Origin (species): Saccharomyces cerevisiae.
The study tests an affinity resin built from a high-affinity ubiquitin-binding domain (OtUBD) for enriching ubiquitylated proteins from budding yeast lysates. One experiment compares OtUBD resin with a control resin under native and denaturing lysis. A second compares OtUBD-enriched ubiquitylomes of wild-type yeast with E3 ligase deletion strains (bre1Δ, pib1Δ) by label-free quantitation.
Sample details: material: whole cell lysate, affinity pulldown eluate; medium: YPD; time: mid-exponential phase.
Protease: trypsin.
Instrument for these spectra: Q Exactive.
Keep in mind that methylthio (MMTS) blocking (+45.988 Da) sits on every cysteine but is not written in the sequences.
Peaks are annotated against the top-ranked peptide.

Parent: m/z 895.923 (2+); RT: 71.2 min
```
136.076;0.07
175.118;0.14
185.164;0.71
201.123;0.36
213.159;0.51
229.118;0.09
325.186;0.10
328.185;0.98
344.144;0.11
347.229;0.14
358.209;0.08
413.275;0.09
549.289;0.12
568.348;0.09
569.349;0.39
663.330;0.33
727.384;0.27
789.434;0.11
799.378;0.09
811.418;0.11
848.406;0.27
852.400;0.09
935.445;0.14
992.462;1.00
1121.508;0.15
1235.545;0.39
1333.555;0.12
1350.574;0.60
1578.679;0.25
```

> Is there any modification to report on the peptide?
Modifications to report: none.

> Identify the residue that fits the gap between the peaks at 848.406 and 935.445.
The match is serine (S): gap 87.039, residue mass 87.032.

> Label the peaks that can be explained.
[(347.229, "y3 +SLK"), (549.289, "y5 +SD"), (663.330, "y6 +N"), (848.406, "y8 +NA"), (935.445, "y9 +S"), (992.462, "y10 +G"), (1121.508, "y11 +E"), (1235.545, "y12 +N"), (1350.574, "y13 +D"), (1578.679, "y15 +DI"), (213.159, "b2 +LV"), (328.185, "b3 +D"), (799.378, "b7"), (1333.555, "y13-NH3"), (185.164, "a2"), (201.123, "int(SL)"), (229.118, "int(DI)"), (344.144, "int(DID)")]

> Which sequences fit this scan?
LVDIDNEGSNANSDSLK (0.99)

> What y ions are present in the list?
y3, y5, y6, y8, y9, y10, y11, y12, y13 and y15.

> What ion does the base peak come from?
What appears at m/z 992.462 is y10, namely the last 10 residues (GSNANSDSLK), charge 1+.

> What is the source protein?
Suppressor of mar1-1 protein (SUM1, P46676), residues 643 to 659.

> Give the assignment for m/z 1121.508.
m/z 1121.508 is assigned as y11, that is, the last 11 residues (EGSNANSDSLK), charge 1+.